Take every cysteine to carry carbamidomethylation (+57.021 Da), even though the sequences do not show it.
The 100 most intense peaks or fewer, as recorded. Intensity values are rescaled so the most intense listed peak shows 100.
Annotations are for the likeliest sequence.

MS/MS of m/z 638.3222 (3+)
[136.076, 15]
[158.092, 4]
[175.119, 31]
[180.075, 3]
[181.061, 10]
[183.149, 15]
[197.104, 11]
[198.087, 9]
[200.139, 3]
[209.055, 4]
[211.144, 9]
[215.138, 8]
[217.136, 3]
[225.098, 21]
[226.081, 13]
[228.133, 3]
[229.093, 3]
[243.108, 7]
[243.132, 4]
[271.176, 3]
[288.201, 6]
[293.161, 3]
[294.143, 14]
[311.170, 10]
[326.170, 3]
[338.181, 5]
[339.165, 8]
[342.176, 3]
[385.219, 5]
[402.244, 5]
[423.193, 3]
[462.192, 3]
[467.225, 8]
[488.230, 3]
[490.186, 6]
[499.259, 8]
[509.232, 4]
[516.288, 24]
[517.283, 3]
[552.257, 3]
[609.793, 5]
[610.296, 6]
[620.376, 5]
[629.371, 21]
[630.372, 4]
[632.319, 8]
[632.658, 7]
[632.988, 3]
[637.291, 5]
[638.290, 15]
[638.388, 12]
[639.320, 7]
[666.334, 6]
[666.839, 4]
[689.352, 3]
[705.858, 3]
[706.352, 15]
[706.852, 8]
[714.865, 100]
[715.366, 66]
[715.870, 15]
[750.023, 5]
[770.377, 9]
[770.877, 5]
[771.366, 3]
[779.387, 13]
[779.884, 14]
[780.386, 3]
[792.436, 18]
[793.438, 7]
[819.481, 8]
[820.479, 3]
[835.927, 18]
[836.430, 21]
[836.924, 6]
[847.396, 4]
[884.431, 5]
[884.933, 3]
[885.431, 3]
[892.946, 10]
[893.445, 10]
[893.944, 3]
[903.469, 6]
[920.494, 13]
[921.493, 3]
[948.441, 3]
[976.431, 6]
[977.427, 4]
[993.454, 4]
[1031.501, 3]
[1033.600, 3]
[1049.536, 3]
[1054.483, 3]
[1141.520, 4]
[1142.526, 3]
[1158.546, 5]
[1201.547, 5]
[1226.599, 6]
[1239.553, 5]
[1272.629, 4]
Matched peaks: nothing assigned
Sequences that fit: no confident match

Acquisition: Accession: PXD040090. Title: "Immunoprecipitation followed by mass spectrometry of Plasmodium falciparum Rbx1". The biological material was derived from Plasmodium falciparum 3D7. Experimental condition: treatment: Myc-Trap immunoprecipitation; extract: anti-Myc immunoprecipitate eluate. Enzymatic digestion was performed using trypsin. How were the spectra acquired? On Q Exactive HF, using HCD.